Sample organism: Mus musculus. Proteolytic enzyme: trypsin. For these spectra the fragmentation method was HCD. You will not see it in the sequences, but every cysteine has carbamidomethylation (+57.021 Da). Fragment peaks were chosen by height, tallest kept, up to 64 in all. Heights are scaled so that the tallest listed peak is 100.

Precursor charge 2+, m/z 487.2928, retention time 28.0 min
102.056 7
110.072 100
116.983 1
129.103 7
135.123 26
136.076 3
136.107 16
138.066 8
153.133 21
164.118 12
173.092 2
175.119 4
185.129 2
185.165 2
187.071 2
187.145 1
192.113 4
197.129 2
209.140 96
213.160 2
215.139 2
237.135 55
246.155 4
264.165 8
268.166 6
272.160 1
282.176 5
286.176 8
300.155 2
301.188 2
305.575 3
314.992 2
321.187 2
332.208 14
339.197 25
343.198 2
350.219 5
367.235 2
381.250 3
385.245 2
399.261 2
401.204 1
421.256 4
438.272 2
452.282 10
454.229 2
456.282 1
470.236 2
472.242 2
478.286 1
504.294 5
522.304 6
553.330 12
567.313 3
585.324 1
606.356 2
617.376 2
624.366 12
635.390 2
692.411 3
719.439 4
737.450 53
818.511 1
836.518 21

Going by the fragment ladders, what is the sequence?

The precursor, m/z 487.2928 with charge state 2+, has neutral mass 972.571 Da.

y ladder (C-terminus first), start = water + proton (19.018):
y1 153.133: +134.115 = K(+6.02)
y2 282.176: +129.043 = E
y3 339.197: +57.021 = G
y4 452.282: +113.085 = L/I
y5 553.330: +101.048 = T
y6 624.366: +71.036 = A
y7 737.450: +113.084 = L/I
y8 836.518: +99.068 = V
Subtract the last y ion from the whole peptide (MH+): 137.06 = H

b series read N-terminus first; origin at a proton (1.007):
b2 237.135: +236.128 = a mass that would fit H + V
b3 350.219: +113.084 = L/I
b4 421.256: +71.037 = A
b5 522.304: +101.048 = T
b6 635.390: +113.086 = L/I
b7 692.411: +57.021 = G
From the final b ion to the whole peptide (MH+ minus water): 263.16 = a stretch of undetermined residues

HVLATLGEK(+6) is the matched peptide, and its calculated mass is 972.570 Da. The masses do not tell L from I, so that choice is not read from the ladders.

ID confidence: 0.99
Fragment annotation: 153.133 y1; 282.176 y2; 339.197 y3; 452.282 y4; 553.330 y5; 624.366 y6; 737.450 y7; 836.518 y8; 237.135 b2; 350.219 b3; 421.256 b4; 522.304 b5; 635.390 b6; 692.411 b7; 135.123 y1-18; 136.107 y1-17; 264.165 y2-18; 321.187 y3-18; 268.166 y5-18^2; 606.356 y6-18; 719.439 y7-18; 818.511 y8-18; 332.208 b3-18; 504.294 b5-18; 617.376 b6-18; 209.140 a2; 478.286 prec-18^2; 173.092 internal AT; 185.129 internal LA; 185.165 internal VL-28; 187.071 internal GE; 187.145 internal TL-28; 197.129 internal TL-18; 213.160 internal VL; 215.139 internal TL; 272.160 internal TLG; 286.176 internal LAT; 300.155 internal LGE; 343.198 internal ATLG; 385.245 internal VLAT; 399.261 internal LATL; 401.204 internal TLGE; 102.056 immonium E; 110.072 immonium H